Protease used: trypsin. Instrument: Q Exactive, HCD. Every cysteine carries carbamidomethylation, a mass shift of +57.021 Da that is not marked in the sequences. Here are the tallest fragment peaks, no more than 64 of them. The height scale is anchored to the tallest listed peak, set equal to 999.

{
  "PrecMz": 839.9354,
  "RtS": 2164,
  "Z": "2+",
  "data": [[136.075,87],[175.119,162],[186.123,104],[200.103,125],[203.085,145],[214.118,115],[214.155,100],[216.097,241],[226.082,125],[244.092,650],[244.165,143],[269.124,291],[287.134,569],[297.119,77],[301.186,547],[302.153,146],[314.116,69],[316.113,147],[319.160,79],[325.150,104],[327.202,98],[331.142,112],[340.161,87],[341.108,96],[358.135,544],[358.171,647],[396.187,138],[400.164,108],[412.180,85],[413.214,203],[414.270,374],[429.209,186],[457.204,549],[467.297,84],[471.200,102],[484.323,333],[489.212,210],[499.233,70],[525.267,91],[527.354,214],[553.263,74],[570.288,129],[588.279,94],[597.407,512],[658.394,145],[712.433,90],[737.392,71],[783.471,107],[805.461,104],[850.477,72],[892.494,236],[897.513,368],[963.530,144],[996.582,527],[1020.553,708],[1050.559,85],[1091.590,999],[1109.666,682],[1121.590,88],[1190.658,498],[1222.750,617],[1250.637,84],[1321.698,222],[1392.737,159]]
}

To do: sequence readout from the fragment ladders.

Taking the precursor at m/z 839.9354 with its charge of 2+, we get a neutral mass of 1677.856 Da.

y ions: C-terminus first, starting mass water plus a proton (19.018):
y2 244.165: +225.147 = a gap that could be K + P
y3 301.186: +57.021 = G
y4 414.270: +113.084 = L/I
y5 527.354: +113.084 = L/I
y6 658.394: +131.040 = M
y7 805.461: +147.067 = F
y8 892.494: +87.033 = S
y9 963.530: +71.036 = A
y10 1020.553: +57.023 = G
y11 1091.590: +71.037 = A
y12 1190.658: +99.068 = V
y13 1321.698: +131.040 = M
y14 1392.737: +71.039 = A
What is left from the last y ion to MH+: 286.13 = unidentified residues

b fragments, read from the N-terminus, starting with one proton (1.007):
b 287.134: +286.127 = unidentified residues
b 358.171: +71.037 = A
b 489.212: +131.041 = M
b 588.279: +99.067 = V

From these steps alone: [gap 286.127]AMVAGASFMLLG[gap 225.147]. L stands for leucine or isoleucine, which have the same mass.

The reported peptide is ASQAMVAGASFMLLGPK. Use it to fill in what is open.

- ASQ: calculated 286.128, observed 286.127
- PK: calculated 225.148, observed 225.147
Calculated mass 1677.858 Da; observed 1677.856 Da.

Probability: 0.99
Peak identities: internal QA (200.103) | internal AM (203.085) | internal SQ (216.097) | y2 (244.165) | b3-H2O (269.124) | b3 (287.134) | y3 (301.186) | internal AMV (302.153) | internal QAM (331.142) | b4-H2O (340.161) | b4 (358.171) | y4 (414.270) | b5-H2O (471.200) | b5 (489.212) | y5 (527.354) | b6 (588.279) | y6 (658.394) | y7 (805.461) | y8 (892.494) | y9 (963.530) | y10 (1020.553) | y11 (1091.590) | y12 (1190.658) | y13 (1321.698) | y14 (1392.737)
Likely also present: NENVIIVNADIPLVR (2+, m/z 839.98): y1 (175.119) | b2 (244.092) | b3 (358.135) | b4 (457.204) | y4 (484.323) | b5 (570.288) | y5 (597.407) | y6 (712.433) | y7 (783.471) | y8 (897.513) | y9 (996.582) | y10 (1109.666) | y11 (1222.750)